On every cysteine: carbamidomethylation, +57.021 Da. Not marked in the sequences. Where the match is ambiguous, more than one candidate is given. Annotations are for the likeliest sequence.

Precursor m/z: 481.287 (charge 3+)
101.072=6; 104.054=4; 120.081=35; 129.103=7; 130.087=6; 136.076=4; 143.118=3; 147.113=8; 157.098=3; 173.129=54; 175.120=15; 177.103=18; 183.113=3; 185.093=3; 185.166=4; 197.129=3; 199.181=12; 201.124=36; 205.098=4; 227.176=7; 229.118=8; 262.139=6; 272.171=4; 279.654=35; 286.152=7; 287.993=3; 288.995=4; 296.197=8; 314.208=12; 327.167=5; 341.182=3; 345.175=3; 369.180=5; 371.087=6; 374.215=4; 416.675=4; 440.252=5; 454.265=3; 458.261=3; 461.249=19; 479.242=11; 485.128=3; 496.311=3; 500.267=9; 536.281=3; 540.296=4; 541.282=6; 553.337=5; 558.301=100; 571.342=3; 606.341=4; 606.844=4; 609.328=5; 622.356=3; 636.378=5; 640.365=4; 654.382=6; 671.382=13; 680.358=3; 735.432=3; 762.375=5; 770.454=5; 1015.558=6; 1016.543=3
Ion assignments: 101.072 (immonium Q), 157.098 (int PS-CO), 173.129 (a2), 175.120 (y1), 183.113 (b2-H2O), 185.093 (int PS), 199.181 (int IL-CO), 201.124 (b2), 227.176 (int IL), 279.654 (y5²⁺), 286.152 (y2-NH3), 296.197 (b3-H2O), 314.208 (b3), 345.175 (int SGTV), 374.215 (y3), 461.249 (y4), 496.311 (b5-H2O), 540.296 (y5-H2O), 553.337 (b6-H2O), 558.301 (y5), 571.342 (b6), 654.382 (b7-H2O), 671.382 (y6), 770.454 (y7), 1015.558 (y10)
Call: SILLSGTVLPSAQR
Match confidence: uncertain, 50%
Alternatives: SIILSGTVLPSAQR (uncertain, 50%)
These differ only by I and L, which have the same mass.
Neutral mass: 1440.839 Da

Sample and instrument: The sample was prepared from Homo sapiens. The sample: material: colorectal tissue, microdissected cells (FFPE); clinical group: cancer. For digestion, trypsin was used. Peptide fragmentation: HCD.